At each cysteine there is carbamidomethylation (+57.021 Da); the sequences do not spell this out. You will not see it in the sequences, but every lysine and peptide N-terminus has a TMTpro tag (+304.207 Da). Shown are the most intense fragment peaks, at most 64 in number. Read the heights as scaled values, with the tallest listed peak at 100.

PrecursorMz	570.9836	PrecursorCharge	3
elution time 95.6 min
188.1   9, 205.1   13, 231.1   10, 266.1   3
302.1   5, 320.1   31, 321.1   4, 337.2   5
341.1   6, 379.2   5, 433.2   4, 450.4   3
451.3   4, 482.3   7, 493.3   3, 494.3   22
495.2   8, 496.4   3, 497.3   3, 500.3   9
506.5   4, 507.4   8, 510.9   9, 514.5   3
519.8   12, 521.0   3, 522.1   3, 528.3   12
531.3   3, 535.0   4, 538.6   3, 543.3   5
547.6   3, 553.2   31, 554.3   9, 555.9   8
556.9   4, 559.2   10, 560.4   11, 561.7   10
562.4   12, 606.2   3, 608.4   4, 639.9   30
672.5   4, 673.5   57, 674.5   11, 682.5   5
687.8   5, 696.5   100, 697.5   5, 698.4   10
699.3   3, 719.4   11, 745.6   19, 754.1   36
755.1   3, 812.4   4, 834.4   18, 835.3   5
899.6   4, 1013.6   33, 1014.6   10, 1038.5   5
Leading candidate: LAALPENPPAIDW (confidence 0.99)
Mods: only the fixed ones | Calculated monoisotopic mass: 1709.9313 Da | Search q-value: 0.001 | Species: Homo sapiens | Peptide ends: one end was not made by the enzyme | Order not shown by the fragments: L1-A3, P5-E6, P9-A10
Fragment assignments:
188.1 → y1-NH3+
205.1 → y1+
302.1 → y2-H2O+
320.1 → y2+
433.2 → y3+
450.4 → b6++
507.4 → b7++
555.9 → b8++
560.4 → b3+
639.9 → b10++
673.5 → b4+
674.5 → b4+ isotope
696.5 → b11++
698.4 → y6+
699.3 → y6+ isotope
754.1 → b12++
812.4 → y7+
899.6 → b6+
1013.6 → b7+
1014.6 → b7+ isotope
1038.5 → y9+

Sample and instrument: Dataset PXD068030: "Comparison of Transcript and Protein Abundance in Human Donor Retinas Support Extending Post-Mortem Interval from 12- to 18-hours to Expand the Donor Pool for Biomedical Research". The biological source of the sample is Homo sapiens. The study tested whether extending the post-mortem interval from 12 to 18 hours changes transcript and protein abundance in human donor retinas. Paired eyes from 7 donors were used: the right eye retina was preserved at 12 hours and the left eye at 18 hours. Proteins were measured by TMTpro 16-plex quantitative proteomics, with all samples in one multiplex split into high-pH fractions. Conditions of this sample: material: retina (macular punch inferior to fovea); mixed in multiplex: post-mortem interval 12 h and 18 h, 7 donors; fraction: high pH fraction 24% acetonitrile. Enzymatic digestion was performed using trypsin. Recorded with CID fragmentation (instrument: Orbitrap Eclipse). MS2 resolution: low (0.5 m/z tolerance).